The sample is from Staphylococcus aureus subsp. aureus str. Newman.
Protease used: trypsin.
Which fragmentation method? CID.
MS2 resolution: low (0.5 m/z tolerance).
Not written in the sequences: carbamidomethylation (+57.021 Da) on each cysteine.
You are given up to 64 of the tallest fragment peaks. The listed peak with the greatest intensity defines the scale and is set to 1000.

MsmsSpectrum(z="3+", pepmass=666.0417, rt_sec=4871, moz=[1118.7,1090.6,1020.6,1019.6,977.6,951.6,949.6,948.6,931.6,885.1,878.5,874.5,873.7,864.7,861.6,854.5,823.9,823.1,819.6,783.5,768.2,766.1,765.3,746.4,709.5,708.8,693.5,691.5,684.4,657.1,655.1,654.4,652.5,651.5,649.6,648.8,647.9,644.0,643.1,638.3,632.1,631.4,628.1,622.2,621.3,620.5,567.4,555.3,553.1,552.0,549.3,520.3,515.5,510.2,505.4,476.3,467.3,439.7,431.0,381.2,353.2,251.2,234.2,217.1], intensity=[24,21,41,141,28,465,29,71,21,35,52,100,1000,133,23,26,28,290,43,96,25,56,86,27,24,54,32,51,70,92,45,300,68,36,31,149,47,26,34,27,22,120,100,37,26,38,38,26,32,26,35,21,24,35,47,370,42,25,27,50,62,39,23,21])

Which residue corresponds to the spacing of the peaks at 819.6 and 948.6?
Taking the difference yields 129.0, in agreement with glutamate (E), residue mass 129.0.

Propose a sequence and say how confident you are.
NK(+8.01)TDLINAVAEQADLTK(+8.01)K(+8.01) (confident)

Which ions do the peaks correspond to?
251.2 [b2]; 467.3 [b4]; 505.4 [y4]; 620.5 [y5]; 628.1 [y17³⁺]; 652.5 [y12²⁺]; 691.5 [y6]; 693.5 [b6]; 765.3 [y14²⁺]; 819.6 [y7]; 823.1 [y15²⁺]; 864.7 [y16-H2O²⁺]; 873.7 [y16²⁺]; 878.5 [b8]; 948.6 [y8]; 949.6 [y8+i]; 977.6 [b9]; 1019.6 [y9]; 1020.6 [y9+i]; 1118.7 [y10]

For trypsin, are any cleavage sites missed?
There are none.

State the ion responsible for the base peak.
Assignment for m/z 873.7: y16²⁺, i.e. the last 16 residues (TDLINAVAEQADLTKK), charge 2+.

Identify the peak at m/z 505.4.
That peak, m/z 505.4, is y4: the last 4 residues (LTKK), charge 1+.